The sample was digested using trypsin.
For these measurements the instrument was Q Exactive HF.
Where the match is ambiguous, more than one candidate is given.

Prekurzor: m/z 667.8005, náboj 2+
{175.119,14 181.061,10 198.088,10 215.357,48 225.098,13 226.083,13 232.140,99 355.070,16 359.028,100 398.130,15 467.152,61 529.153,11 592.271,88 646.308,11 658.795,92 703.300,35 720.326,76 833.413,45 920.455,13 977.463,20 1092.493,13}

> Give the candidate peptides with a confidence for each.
{"QNDGSLQGSTDGR": "secure"}

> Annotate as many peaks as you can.
ion	m/z
y1	175.119
y2	232.140
y6	592.271
y7	720.326
y8	833.413
y9	920.455
y10	977.463
y11	1092.493
y7-NH3	703.300
b2-H2O	225.098
b2-NH3	226.083
b4-NH3	398.130
prec-H2O++	658.795

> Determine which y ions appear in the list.
y1, y2, y6, y7, y8, y9, y10 and y11.

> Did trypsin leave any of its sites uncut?
None.

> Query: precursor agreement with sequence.
Calculation gives m/z 667.8002, hence an error of +0.5 ppm.

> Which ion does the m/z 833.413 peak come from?
Assignment for m/z 833.413: y8, i.e. the last 8 residues (LQGSTDGR), charge 1+.